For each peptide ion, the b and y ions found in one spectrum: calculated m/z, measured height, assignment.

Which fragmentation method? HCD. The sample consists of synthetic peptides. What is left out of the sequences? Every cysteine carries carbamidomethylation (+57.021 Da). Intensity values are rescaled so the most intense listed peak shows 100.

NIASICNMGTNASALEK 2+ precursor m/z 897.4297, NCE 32
147.113	11	y1
228.134	100	b2
276.155	12	y2
299.171	44	b3
386.203	23	b4
389.239	17	y3
460.277	18	y4
499.287	3	b5
547.309	26	y5
568.274	2	y11++
618.346	20	y6
648.290	3	y12++
732.389	18	y7
833.436	14	y8
890.458	65	y9
904.402	4	b8
1021.498	30	y10
1135.541	35	y11
1295.572	70	y12
1408.656	20	y13
1495.688	27	y14
1566.725	19	y15

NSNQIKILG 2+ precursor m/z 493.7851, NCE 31
189.123	64	y2
202.082	49	b2
302.207	5	y3
316.125	14	b3
343.185	6	b6++
399.727	9	b7++
430.302	38	y4
444.184	30	b4
543.386	24	y5
557.268	47	b5
671.445	12	y6
685.363	30	b6
785.488	21	y7
798.447	100	b7

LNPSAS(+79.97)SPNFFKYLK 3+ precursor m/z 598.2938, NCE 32
147.113	41	y1
228.134	100	b2
260.197	21	y2
423.260	27	y3
528.797	18	y8++
551.355	11	y4
572.313	16	y9++
698.424	27	y5
783.374	64	y13++
845.492	16	y6
959.535	11	y7
1056.588	47	y8
1143.620	10	y9

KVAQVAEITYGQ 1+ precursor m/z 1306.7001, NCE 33
147.076	3	y1
204.098	7	y2
299.208	9	b3
367.161	5	y3
427.266	16	b4
468.209	10	y4
526.335	57	b5
581.293	5	y5
597.372	41	b6
726.414	98	b7
839.499	100	b8
940.546	49	b9
1103.609	29	b10
1160.631	10	b11

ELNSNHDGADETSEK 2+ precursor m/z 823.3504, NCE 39
147.113	100	y1
243.134	30	b2
276.155	44	y2
357.177	14	b3
363.187	86	y3
444.209	8	b4
464.235	57	y4
544.728	30	y10++
593.278	34	y5
601.750	4	y11++
645.266	8	y12++
695.311	19	b6
702.287	11	y13++
708.305	21	y6
750.298	3	b14++
758.829	4	y14++
779.342	11	y7
810.338	21	b7
836.363	75	y8
867.359	11	b8
938.396	9	b9
951.390	76	y9
1053.423	30	b10
1088.449	44	y10
1182.466	17	b11
1202.492	10	y11
1283.513	4	b12
1289.524	11	y12
1403.567	7	y13

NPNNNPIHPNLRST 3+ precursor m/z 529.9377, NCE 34
120.066	2	y1
212.103	16	b2
326.146	6	b3
344.193	41	y6++
363.199	3	y3
412.722	38	y7++
440.189	8	b4
469.264	4	y8++
476.283	8	y4
517.791	59	y9++
554.232	6	b5
574.812	10	y10++
590.326	11	y5
631.834	14	y11++
687.378	100	y6
688.855	15	y12++
737.381	2	y13++
764.369	1	b7
824.437	27	y7
937.521	3	y8
1034.574	7	y9

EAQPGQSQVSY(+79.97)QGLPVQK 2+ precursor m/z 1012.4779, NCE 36
147.113	3	y1
201.087	2	b2
275.171	18	y2
329.146	5	b3
374.240	5	y3
471.293	100	y4
483.220	2	b5
584.377	4	y5
641.398	13	y6
769.457	4	y7
848.409	7	y15++
1012.486	6	y8
1099.518	17	y9
1198.587	10	y10
1413.677	7	y12

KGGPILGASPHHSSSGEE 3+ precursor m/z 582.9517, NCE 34
148.060	100	y1
186.124	3	b2
243.145	4	b3
277.103	3	y2
283.687	2	b6++
312.197	4	b7++
334.124	2	y3
340.198	3	b4
347.716	1	b8++
391.232	2	b9++
421.157	1	y4
453.282	25	b5
483.699	2	y9++
508.288	5	b11++
566.366	13	b6
576.817	14	b12++
620.333	16	b13++
623.388	13	b7
663.849	6	b14++
694.425	11	b8
707.365	5	b15++
732.279	3	y7
735.876	20	b16++
781.457	9	b9
800.397	21	b17++
869.338	2	y8
966.391	4	y9
1015.568	17	b11
1181.482	2	y12

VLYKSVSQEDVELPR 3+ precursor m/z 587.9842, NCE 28
175.119	6	y1
213.160	49	b2
272.172	27	y2
307.187	6	y5++
376.223	4	b3
385.256	41	y3
429.222	1	y7++
453.258	3	b8++
493.251	1	y8++
504.318	2	b4
514.298	97	y4
517.779	5	b9++
575.293	12	b10++
591.350	6	b5
613.367	50	y5
624.827	2	b11++
689.348	1	b12++
690.419	11	b6
693.865	15	y12++
728.394	70	y6
775.396	100	y13++
777.451	8	b7
831.938	23	y14++
857.436	42	y7
905.509	9	b8
985.495	5	y8
1034.552	3	b9
1072.527	10	y9
1149.579	23	b10
1171.595	3	y10
1258.627	13	y11

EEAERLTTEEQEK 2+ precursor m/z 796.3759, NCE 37
147.113	72	y1
259.092	17	b2
276.155	39	y2
615.273	18	b5
930.453	28	b8
1059.495	72	b9
1188.538	100	b10
1316.596	39	b11

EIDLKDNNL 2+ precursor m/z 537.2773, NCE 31
132.102	59	y1
243.134	23	b2
358.161	17	b3
603.310	63	y5
716.394	25	y6
828.410	13	b7
831.421	100	y7
942.453	11	b8

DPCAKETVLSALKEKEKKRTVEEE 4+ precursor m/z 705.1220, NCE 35
148.060	83	y1
213.087	30	b2
277.103	6	y2
373.118	39	b3
401.674	14	b7++
444.155	25	b4
451.208	6	b8++
509.780	12	y8++
572.250	9	b5
572.988	5	y14+++
574.301	3	y9++
601.999	11	y15+++
639.693	11	y16+++
701.292	11	b6
702.870	16	y11++
762.363	16	y6
766.918	38	y12++
792.111	5	y20+++
802.340	30	b7
815.790	5	y21+++
823.460	31	y13++
858.978	31	y14++
869.134	9	y22+++
890.458	19	y7
901.408	25	b8
902.494	100	y15++
959.036	50	y16++
964.512	3	b17++
1008.570	6	y17++
1018.553	12	y8
1059.094	5	y18++
1123.616	6	y19++
1147.595	9	y9
1275.690	6	y10
1404.733	3	y11

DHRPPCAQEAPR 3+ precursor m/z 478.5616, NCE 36
175.119	59	y1
253.093	89	b2
272.172	46	y2
343.209	76	y3
382.169	24	b6++
409.194	64	b3
464.719	28	y8++
472.251	70	y4
481.717	28	b8++
513.245	78	y9++
591.296	100	y10++
600.310	46	y5
671.347	87	y6
831.378	31	y7
834.368	22	b7
928.431	25	y8